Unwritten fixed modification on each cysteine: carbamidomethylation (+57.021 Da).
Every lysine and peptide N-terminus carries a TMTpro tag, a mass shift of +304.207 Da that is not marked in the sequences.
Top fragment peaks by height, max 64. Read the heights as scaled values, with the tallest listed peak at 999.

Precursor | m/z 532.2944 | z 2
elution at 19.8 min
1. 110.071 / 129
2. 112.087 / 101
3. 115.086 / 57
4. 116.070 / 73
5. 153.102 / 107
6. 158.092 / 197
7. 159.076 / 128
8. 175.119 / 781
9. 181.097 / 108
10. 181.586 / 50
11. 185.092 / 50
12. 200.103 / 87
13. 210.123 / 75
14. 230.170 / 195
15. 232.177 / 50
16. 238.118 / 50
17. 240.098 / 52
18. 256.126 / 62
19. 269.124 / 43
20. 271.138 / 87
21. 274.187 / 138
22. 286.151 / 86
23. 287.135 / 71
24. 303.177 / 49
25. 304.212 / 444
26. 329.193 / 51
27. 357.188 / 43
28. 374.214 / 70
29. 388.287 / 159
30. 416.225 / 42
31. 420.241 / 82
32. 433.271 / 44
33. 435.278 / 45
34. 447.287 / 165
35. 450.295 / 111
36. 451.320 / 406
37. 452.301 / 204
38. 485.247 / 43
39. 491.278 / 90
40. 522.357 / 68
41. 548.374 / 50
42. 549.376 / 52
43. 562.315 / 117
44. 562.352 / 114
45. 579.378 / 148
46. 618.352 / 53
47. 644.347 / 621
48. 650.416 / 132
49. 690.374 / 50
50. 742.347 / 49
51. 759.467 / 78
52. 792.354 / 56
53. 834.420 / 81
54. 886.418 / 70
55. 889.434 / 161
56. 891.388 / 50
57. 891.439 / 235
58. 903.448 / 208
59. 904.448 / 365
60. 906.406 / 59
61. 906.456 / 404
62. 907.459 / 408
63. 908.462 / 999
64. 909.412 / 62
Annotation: 175.119 -> y1, 303.177 -> y3, 374.214 -> y4, 644.347 -> y7, 420.241 -> b1, 491.278 -> b2, 562.315 -> b3, 690.374 -> b4, 158.092 -> y1-NH3, 286.151 -> y3-NH3, 357.188 -> y4-NH3, 485.247 -> y5-NH3, 200.103 -> int AGA, 271.138 -> int AAQ, 112.087 -> Imm-R-NH3
Candidate: DAAQAGAR
P(correct): 0.99
Other possibilities: -
Mods: only the fixed ones
Molecular formula: C37[13C]7H75N13[15N]2O15
Theoretical neutral mass: 1062.5743 Da
Matched intensity: 26%
Bonds covered: 6 of 7
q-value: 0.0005
Protein's organism: Mus musculus
Observed mass: 1062.574 Da
Residues the ladder does not order: G6-A7

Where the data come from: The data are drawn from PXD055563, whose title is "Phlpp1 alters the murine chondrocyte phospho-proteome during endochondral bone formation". Taxonomy: Mus musculus. Sample details: material: chondrocytes; extract: total protein (unenriched); fraction: 02. Digestion was done with trypsin. These spectra were measured on Orbitrap Fusion Lumos.